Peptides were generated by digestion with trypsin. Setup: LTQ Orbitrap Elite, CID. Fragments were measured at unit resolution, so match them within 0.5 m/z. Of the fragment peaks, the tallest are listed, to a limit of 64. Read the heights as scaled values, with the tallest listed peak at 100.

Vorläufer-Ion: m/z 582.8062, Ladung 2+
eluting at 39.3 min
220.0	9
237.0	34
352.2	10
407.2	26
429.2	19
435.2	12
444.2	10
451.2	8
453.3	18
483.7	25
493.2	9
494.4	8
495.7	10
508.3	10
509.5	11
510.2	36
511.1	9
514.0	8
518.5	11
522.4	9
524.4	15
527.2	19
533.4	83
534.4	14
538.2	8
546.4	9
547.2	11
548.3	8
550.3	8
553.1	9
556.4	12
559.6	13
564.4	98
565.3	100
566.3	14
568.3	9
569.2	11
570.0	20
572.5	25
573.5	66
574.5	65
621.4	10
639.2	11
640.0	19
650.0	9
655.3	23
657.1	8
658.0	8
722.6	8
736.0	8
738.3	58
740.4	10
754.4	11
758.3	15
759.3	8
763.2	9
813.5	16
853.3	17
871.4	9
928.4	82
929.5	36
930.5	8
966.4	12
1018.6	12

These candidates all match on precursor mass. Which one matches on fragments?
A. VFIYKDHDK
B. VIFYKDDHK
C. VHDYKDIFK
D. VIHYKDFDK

C, that is, VHDYKDIFK. Matched b and y ions: 4 for A, 4 for B, 12 for C and 4 for D.

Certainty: firm, 99%
Fragment annotation:
- 407.2: y(3)
- 813.5: y(6)
- 928.4: y(7)
- 533.4: y(8)++
- 237.0: b(2)
- 352.2: b(3)
- 758.3: b(6)
- 871.4: b(7)
- 1018.6: b(8)
- 740.4: b(6)-H2O
- 853.3: b(7)-H2O
- 573.5: prec-H2O++
- 759.3: b(6) M+1
- 929.5: y(7) M+1